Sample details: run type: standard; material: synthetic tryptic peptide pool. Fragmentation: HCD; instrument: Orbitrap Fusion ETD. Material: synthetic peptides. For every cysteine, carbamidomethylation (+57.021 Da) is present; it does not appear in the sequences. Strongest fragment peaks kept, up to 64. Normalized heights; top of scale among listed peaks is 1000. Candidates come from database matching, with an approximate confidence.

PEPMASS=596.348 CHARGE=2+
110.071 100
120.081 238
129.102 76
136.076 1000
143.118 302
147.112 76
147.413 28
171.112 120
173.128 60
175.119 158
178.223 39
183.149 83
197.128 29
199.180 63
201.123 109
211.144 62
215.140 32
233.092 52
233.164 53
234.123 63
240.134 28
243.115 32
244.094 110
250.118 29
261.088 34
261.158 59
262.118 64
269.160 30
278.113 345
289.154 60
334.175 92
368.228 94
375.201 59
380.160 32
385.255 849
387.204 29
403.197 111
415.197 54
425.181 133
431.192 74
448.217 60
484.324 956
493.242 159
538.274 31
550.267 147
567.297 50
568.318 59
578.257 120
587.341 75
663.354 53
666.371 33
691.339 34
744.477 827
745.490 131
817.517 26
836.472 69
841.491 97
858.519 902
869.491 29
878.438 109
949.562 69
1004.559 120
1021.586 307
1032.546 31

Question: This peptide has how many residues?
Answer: Peptide length = 10 residues.

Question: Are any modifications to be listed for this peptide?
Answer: Negative.

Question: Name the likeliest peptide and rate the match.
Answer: GLYNFIVPLR 99%

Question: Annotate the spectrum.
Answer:
y1: 175.12
y3: 385.26
y4: 484.32
y6: 744.48
y7: 858.52
y8: 1021.59
b2: 171.11
b3: 334.18
b4: 448.22
y3-NH3: 368.23
y7-NH3: 841.49
y8-NH3: 1004.56
b4-NH3: 431.19
b5-NH3: 578.26
b6-NH3: 691.34
a2: 143.12
precursor-H2O++: 587.34
int(PL-CO): 183.15
int(VP): 197.13
int(PL): 211.14
int(FI-CO): 233.16
int(NF-CO): 234.12
int(YN-CO): 250.12
int(FI): 261.16
int(NF): 262.12
int(YN): 278.11
int(NFI): 375.20
int(YNF): 425.18
int(LYNF): 538.27
F immonium: 120.08
Y immonium: 136.08
y6 isotope: 745.49

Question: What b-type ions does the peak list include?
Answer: b2, b3 and b4.

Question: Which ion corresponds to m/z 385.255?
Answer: The signal at m/z 385.255 is annotated y3: the last 3 residues (PLR), charge 1+.

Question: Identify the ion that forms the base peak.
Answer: Ion: Y immonium. m/z: 136.076. Corresponds to the immonium ion of tyrosine.